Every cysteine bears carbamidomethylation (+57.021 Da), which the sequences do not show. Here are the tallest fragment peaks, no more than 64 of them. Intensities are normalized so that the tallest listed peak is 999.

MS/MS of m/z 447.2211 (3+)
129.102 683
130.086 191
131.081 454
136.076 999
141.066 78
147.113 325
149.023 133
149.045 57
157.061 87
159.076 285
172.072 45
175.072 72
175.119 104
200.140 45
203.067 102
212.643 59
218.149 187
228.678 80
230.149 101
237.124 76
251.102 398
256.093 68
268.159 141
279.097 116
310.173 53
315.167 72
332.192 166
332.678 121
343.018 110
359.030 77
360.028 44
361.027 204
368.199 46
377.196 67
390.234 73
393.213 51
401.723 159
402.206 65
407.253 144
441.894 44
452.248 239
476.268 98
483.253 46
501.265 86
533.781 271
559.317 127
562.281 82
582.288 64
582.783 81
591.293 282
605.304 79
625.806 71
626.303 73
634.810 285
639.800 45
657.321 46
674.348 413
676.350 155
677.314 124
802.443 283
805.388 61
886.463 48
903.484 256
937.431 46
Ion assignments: y1-H2O+ 129.102 | y1-NH3+ 130.086 | a2+ 131.081 | Y immonium 136.076 | b2-H2O+ 141.066 | y1+ 147.113 | b2+ 159.076 | internal SD-CO 175.072 | y2-H2O+ 200.140 | internal SD 203.067 | y2+ 218.149 | internal TK 230.149 | internal DY-CO 251.102 | b3-H2O+ 256.093 | internal DY 279.097 | y3-NH3+ 315.167 | y3+ 332.192 | y7-NH3++ 393.213 | y7++ 401.723 | y8++ 452.248 | y9++ 533.781 | y5+ 559.317 | y10-H2O++ 582.288 | y10-NH3++ 582.783 | y10++ 591.293 | y11-H2O++ 625.806 | y11-NH3++ 626.303 | y11++ 634.810 | y6-NH3+ 657.321 | y6+ 674.348 | y7+ 802.443 | y8-NH3+ 886.463 | y8+ 903.484
Best match: ASDYTKDNINAK
Estimated probability: 99%
Calculated monoisotopic mass: 1338.6416 Da | Precursor mass error: -0.1 ppm | Bond coverage: 10 of 11 | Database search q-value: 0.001

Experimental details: The proteins were cleaved with trypsin. Mass spectrometer: Q Exactive HF. Fragmentation method: HCD.